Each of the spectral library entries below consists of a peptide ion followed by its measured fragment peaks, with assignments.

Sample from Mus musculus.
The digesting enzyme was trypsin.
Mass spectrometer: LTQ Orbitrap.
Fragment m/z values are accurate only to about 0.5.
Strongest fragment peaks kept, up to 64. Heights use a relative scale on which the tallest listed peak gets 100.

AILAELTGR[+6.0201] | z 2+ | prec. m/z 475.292
157.36	2.0
185.15	4.1 [b2]
238.34	8.7 [y2]
263.21	6.9
297.80	3.5
339.30	6.9 [y3]
369.10	5.2 [b4]
375.16	5.3
383.18	8.3 [y7^2]
403.21	2.5
415.09	1.7
417.69	100.0
418.36	31.5
419.75	2.3
426.95	4.8
434.23	1.8 [y4-H2O]
438.71	13.0
439.66	10.0
441.29	2.5
443.99	2.3
445.07	7.6
447.19	3.1
448.33	2.1
450.33	2.2
451.17	17.8
452.23	10.9
452.84	3.6
456.48	12.5
457.43	7.4
458.64	2.0
459.94	9.2
460.84	3.5
462.62	4.6
463.57	4.3
464.79	8.7
465.95	32.9 [p-H2O^2]
466.94	5.5
498.11	5.4 [b5]
540.17	1.8
551.10	2.0
552.05	3.1
574.84	2.5
580.64	2.3
581.25	11.5 [y5]
601.78	2.2
608.29	2.5
611.40	4.5 [b6]
634.49	1.7
651.66	4.7
652.46	14.9 [y6]
694.40	2.8 [b7-H2O]
712.32	9.1 [b7]
721.45	2.0
722.34	2.0
735.29	9.9
736.36	4.8
737.24	12.8
738.33	4.9
764.33	1.7
765.42	25.8 [y7]
833.58	4.4
834.40	17.5
835.41	3.9
850.46	2.1
How sure: high, 99%

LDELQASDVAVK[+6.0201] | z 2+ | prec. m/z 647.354
287.06	10.3
358.28	13.1 [b3]
365.45	8.6
372.21	8.8
400.24	14.1
439.34	21.5
440.48	7.9
471.19	20.4 [b4]
488.40	11.5
511.37	11.7
515.92	11.2
516.65	9.3
533.29	7.7 [y10^2]
537.58	8.5
538.42	20.1
539.43	8.4
547.28	20.2
581.36	6.8 [b5-H2O]
599.36	16.4 [b5]
603.45	14.9
614.43	16.4
623.35	10.5
624.44	38.1 [y6]
628.74	40.1
629.49	30.6
630.49	7.9
636.54	20.9
638.31	100.0 [p-H2O^2]
639.32	13.1
670.53	10.0 [b6]
679.71	7.0
680.51	34.0
694.60	15.0
695.66	57.0 [y7]
736.48	8.6
754.50	11.1
755.52	7.6
756.50	9.4
765.54	33.6
806.17	8.8
817.37	9.1
818.40	9.5
822.68	10.5
823.58	45.8 [y8]
837.53	7.5
850.64	18.2
872.42	9.2 [b8]
876.60	8.7
883.65	7.5
885.55	6.6
893.62	55.9
894.53	15.9
936.59	28.8 [y9]
937.70	9.2 [y9 iso1]
964.83	9.1
965.61	9.3
971.58	11.2 [b9]
1006.57	14.1
1009.95	7.9
1027.60	9.0
1065.75	10.4 [y10]
1123.62	18.4 [b11-H2O]
1140.63	12.3
1141.60	36.2 [b11]
How sure: high, 99%

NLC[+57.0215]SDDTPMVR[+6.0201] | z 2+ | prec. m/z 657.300
200.26	8.0 [a2]
228.16	9.3 [b2]
262.29	1.9 [y2-H2O]
279.18	2.4
280.32	2.0
370.68	2.4
388.30	23.7 [b3]
389.16	2.2 [b3 iso1]
456.23	3.7
457.20	2.6
475.27	4.0 [b4]
478.25	2.4
507.68	6.0
508.55	67.6 [y4]
525.48	2.5
534.70	11.7
542.51	3.5
543.82	70.1 [y9^2]
550.76	2.2
559.95	5.2
590.23	7.4 [b5]
591.28	4.1
594.05	4.2
596.28	3.1
600.33	11.6 [y10^2]
602.92	13.5
604.11	1.9
605.27	7.7
608.62	2.5
609.46	20.9 [y5]
630.43	2.1
631.29	5.7
638.70	5.5
639.79	34.2
647.64	16.6
648.49	66.8 [p-H2O^2]
649.77	2.1
687.40	1.9 [b6-H2O]
692.52	1.9
705.40	10.0 [b6]
724.49	15.8 [y6]
753.70	1.8
771.28	3.5
788.39	8.8 [b7-H2O]
789.45	17.8 [b7-NH3]
806.29	32.3 [b7]
838.49	2.2
839.57	22.1 [y7]
855.47	4.2
856.57	8.7
908.55	5.5 [y8-H2O]
914.40	2.3
926.43	89.7 [y8]
977.35	5.1
1017.45	2.6 [b9-NH3]
1068.44	8.6 [y9-H2O]
1069.66	7.7
1084.51	4.3
1085.65	6.5
1086.60	100.0 [y9]
1115.57	6.2 [b10-H2O]
1116.61	5.6
1133.42	15.2 [b10]
1209.78	2.8
How sure: high, 99%

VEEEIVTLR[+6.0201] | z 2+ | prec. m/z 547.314
201.15	8.9 [a2]
229.09	21.3 [b2]
294.35	6.3 [y2]
354.37	7.6
360.29	4.0
382.17	5.5
386.22	3.8
391.00	14.0
394.35	6.5
395.23	37.1 [y3]
400.05	34.8
400.98	6.8
411.84	14.1
412.44	5.2
420.60	33.9
426.32	4.9
439.35	7.0
439.98	16.5
453.02	3.8
455.80	6.6
456.49	7.2
470.34	4.0
476.44	9.6 [y4-H2O]
479.10	6.1
483.61	5.0
487.32	8.6 [b4]
493.21	33.3
494.45	32.9 [y4]
512.10	4.1
524.27	10.3
525.14	9.5
529.51	10.3
533.48	8.3
534.51	4.2
538.12	44.5 [p-H2O^2]
554.19	4.1
557.69	7.7
572.42	5.3 [a5]
579.57	4.7
599.47	5.8
600.37	19.9 [b5]
607.58	20.0 [y5]
647.50	5.6
653.42	20.2
654.52	19.0
699.30	20.0 [b6]
702.39	6.5
710.54	6.3
718.79	8.1
719.42	15.0
727.28	5.9
728.63	7.5
736.62	16.5 [y6]
738.29	4.5
782.29	6.7
798.43	20.6
799.46	14.8
800.31	9.9
830.65	3.9
839.51	20.8
840.57	27.3
864.90	18.0
865.73	100.0 [y7]
913.25	5.0
How sure: high, 99%

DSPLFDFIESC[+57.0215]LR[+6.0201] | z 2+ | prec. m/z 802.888
431.29	7.1
454.33	13.7 [y3]
473.34	8.4
488.30	9.4
539.49	9.2
541.42	28.0 [y4]
553.23	13.2
560.33	18.1 [b5]
571.49	11.0
578.95	10.3
624.56	7.2
634.63	7.2
637.36	7.5
638.82	10.0
650.75	6.8
652.28	15.6 [y5-H2O]
657.35	6.9 [b6-H2O]
660.28	10.0
670.38	65.0 [y5]
687.85	11.5
689.64	7.8
692.74	10.8
701.83	100.0 [y11^2]
710.37	13.3
714.48	8.8
715.70	13.3
719.38	15.2
726.45	6.9
730.50	12.2
741.34	7.6
744.66	7.6
745.51	12.0 [y12^2]
750.51	6.8
756.92	11.7
758.36	9.9
759.45	55.7
765.56	8.5
767.01	23.5
770.98	7.6
771.64	12.4
780.27	13.4
781.24	17.7
783.41	15.1 [y6]
784.46	79.3
785.49	86.0
786.41	20.5
790.27	20.9
791.13	7.8
793.26	40.6
794.55	9.9
917.32	13.1
930.50	18.1 [y7]
934.82	7.3
935.49	31.4 [b8]
937.57	6.9
938.39	7.3
1045.45	40.6 [y8]
1046.52	11.1
1064.41	13.1 [b9]
1066.70	7.6
1067.43	10.9
1151.48	14.4 [b10]
1192.69	17.5 [y9]
1424.64	8.4 [b12]
How sure: high, 99%